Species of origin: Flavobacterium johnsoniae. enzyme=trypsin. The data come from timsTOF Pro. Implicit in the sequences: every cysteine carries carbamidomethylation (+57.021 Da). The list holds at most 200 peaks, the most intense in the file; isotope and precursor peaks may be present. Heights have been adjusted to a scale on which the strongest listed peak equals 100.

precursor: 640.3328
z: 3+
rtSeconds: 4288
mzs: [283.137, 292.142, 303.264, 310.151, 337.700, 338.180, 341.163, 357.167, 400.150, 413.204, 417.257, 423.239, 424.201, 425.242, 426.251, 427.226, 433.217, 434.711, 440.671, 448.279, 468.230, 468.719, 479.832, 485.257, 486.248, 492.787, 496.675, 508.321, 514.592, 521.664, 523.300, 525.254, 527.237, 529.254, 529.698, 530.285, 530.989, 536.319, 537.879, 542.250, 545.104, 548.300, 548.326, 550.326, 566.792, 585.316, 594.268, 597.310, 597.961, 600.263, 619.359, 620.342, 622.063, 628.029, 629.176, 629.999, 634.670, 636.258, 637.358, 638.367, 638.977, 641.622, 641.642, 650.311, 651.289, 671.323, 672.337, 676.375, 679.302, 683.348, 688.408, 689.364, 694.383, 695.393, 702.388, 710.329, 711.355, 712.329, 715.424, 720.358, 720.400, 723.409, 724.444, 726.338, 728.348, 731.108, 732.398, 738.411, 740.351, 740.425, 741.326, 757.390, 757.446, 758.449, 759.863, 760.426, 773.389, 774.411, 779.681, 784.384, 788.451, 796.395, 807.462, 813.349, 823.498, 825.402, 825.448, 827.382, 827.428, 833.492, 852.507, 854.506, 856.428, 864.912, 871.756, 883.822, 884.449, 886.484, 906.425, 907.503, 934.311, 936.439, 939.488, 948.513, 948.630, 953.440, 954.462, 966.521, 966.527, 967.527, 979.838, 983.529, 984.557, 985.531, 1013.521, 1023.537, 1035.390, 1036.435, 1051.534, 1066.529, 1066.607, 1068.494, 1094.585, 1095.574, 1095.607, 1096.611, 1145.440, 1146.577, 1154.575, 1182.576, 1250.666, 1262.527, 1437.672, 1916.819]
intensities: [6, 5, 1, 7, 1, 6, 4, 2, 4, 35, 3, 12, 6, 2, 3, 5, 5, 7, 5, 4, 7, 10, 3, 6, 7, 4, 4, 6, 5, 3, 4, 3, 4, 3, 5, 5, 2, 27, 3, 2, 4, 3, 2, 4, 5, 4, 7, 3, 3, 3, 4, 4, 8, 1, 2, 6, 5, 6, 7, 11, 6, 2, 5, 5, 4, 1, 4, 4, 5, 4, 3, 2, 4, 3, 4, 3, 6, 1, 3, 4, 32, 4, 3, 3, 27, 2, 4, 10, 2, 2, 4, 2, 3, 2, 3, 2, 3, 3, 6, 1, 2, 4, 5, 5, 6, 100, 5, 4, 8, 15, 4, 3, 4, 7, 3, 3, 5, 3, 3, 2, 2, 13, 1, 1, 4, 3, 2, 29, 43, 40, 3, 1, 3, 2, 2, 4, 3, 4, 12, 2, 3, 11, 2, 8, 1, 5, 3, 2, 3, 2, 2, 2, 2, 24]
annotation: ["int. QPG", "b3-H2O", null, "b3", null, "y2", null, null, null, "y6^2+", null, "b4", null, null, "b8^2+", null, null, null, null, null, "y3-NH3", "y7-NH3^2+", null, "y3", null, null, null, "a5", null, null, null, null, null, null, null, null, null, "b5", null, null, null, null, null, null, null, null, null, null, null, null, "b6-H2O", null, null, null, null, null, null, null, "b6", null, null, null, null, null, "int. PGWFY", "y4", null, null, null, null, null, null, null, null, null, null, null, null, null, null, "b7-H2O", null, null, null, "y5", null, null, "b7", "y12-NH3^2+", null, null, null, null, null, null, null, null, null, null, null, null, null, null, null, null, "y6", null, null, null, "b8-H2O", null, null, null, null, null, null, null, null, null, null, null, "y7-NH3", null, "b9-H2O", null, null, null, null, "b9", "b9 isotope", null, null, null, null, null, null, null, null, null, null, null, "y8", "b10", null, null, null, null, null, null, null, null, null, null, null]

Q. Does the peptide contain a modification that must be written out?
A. No modification to report.

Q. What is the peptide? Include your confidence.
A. TAHIITTLDQPGWFYR
How sure: high, 99%

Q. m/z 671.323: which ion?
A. It is y4 at m/z 671.323: the last 4 residues (WFYR), charge 1+.

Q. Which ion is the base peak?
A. The peak at m/z 825.402 is the ion y6, which here means the last 6 residues (PGWFYR), charge 1+.

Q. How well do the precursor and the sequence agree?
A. Against the calculated m/z of 640.3319, the error is +1.5 ppm.

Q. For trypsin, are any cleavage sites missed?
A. Missed cleavages: none.